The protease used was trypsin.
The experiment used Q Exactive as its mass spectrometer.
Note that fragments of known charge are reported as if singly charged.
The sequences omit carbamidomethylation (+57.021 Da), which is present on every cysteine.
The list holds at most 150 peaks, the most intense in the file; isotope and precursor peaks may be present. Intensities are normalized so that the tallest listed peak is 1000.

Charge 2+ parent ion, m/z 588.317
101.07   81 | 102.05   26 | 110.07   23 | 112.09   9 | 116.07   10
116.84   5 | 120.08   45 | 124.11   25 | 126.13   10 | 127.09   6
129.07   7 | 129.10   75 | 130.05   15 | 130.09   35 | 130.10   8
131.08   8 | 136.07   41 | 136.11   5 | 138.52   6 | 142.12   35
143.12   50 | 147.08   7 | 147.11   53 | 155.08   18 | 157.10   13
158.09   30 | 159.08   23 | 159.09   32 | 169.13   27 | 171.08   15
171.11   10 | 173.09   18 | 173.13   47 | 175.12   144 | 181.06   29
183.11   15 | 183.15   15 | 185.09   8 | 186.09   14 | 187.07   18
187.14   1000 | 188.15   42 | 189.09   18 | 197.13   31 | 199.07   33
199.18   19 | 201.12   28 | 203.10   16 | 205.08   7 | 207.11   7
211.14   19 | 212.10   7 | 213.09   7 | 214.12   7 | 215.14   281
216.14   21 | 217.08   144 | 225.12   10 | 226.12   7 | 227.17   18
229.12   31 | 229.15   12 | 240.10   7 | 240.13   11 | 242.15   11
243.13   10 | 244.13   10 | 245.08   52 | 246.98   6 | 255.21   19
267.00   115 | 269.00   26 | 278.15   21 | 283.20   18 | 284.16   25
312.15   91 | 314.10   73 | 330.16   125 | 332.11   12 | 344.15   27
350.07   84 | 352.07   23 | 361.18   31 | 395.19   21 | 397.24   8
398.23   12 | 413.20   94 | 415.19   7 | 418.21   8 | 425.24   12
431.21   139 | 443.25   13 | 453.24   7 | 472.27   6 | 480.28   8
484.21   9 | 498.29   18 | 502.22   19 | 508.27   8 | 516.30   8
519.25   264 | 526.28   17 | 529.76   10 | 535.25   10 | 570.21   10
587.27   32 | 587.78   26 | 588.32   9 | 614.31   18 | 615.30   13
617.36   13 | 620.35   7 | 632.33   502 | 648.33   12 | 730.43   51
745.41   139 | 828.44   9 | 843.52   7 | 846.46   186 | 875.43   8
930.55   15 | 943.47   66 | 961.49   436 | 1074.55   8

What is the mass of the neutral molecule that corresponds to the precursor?
First m/z − 1.00728, then × 2: 1174.619 Da.

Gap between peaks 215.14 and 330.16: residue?
They sit 115.02 apart, and that matches aspartate (D) (residue mass 115.03).

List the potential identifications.
TLDTIISAGER (prob. 0.99)

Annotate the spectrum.
101.07 internal AG-CO; 102.05 imm E; 112.09 imm R-NH3; 129.07 internal AG; 131.08 internal SA-CO; 158.09 y1-NH3; 159.08 internal SA; 173.13 internal IS-CO; 175.12 y1; 183.11 internal IS-H2O; 187.07 internal GE; 187.14 a2; 188.15 a2 13C; 189.09 internal DT-CO; 197.13 b2-H2O; 199.07 internal DT-H2O; 199.18 internal II-CO; 201.12 internal IS; 215.14 b2; 216.14 b2 13C; 217.08 internal DT; 227.17 internal II; 229.12 internal LD; 312.15 b3-H2O; 330.16 b3; 344.15 y3-NH3; 361.18 y3; 413.20 b4-H2O; 415.19 y4-NH3; 431.21 b4; 443.25 internal LDTI; 502.22 y5-NH3; 519.25 y5; 526.28 b5-H2O; 615.30 y6-NH3; 632.33 y6; 745.41 y7; 846.46 y8; 943.47 y9-H2O; 961.49 y9

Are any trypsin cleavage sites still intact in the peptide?
No site was missed.

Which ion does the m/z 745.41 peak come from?
The signal at m/z 745.41 is annotated y7: the last 7 residues (IISAGER), charge 1+.

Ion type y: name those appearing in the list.
y1, y3, y5, y6, y7, y8 and y9.